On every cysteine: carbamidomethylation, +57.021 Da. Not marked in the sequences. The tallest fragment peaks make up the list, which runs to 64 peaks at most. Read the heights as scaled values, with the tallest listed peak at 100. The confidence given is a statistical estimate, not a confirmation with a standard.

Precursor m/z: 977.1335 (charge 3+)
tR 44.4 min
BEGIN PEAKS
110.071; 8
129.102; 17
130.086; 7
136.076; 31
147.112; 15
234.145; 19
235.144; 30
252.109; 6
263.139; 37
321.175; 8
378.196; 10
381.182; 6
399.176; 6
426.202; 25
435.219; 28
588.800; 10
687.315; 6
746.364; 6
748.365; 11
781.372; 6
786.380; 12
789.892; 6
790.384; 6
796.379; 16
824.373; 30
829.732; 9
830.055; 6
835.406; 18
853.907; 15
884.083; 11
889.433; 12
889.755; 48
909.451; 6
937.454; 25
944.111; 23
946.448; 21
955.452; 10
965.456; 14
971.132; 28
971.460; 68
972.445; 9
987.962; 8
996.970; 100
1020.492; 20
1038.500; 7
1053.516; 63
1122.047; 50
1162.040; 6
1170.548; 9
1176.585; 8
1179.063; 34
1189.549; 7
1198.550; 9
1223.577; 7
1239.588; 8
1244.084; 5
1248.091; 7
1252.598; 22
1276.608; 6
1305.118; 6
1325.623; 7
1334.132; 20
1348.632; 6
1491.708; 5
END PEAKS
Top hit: VYYFNHITNASQWERPSGGSTVGGSSK, high, 99%
PTMs: none; Chemical formula: C129H189N37O42; Precursor mass error: -0.1 ppm; Cleavages seen: 19 of 26; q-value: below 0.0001; Protein match: Peptidyl-prolyl cis-trans isomerase NIMA-interacting 1 (Pin1, Q9QUR7)
Fragment ions:
imm. H: 110.071
y1-H2O: 129.102
y1-NH3: 130.086
imm. Y: 136.076
y1: 147.112
y2: 234.145
a2: 235.144
internal NH: 252.109
b2: 263.139
y3: 321.175
y4: 378.196
internal FNH: 399.176
b3: 426.202
y5: 435.219
y13 2+: 588.800
b5: 687.315
y15 2+: 746.364
a6: 796.379
b6: 824.373
y24 3+: 835.406
y17 2+: 853.907
y18 2+: 889.433
y25 3+: 889.755
b7: 937.454
y26 3+: 944.111
y19 2+: 946.448
b15 2+: 955.452
parent-H2O 3+: 971.132
parent-NH3 3+: 971.460
y20-H2O 2+: 987.962
y20 2+: 996.970
y12: 1020.492
b8: 1038.500
y21 2+: 1053.516
y22 2+: 1122.047
y23-NH3 2+: 1170.548
y13: 1176.585
y23 2+: 1179.063
b21-H2O 2+: 1189.549
b21 2+: 1198.550
b10: 1223.577
b22-NH3 2+: 1239.588
y24-NH3 2+: 1244.084
b22 2+: 1248.091
y24 2+: 1252.598
b23 2+: 1276.608
b24 2+: 1305.118
y25-NH3 2+: 1325.623
y25 2+: 1334.132
b25 2+: 1348.632
y15: 1491.708

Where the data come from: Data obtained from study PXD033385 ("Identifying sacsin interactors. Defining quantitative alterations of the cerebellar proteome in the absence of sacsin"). Species in the dataset: Homo sapiens and Mus musculus. Recorded for this sample: strain: C57BL/6; material: cerebellum; genotype: wild type; extract: whole tissue lysate (8 M urea); method: Orbitrap Exploris 480. Proteins were digested with trypsin. The fragmentation method was HCD.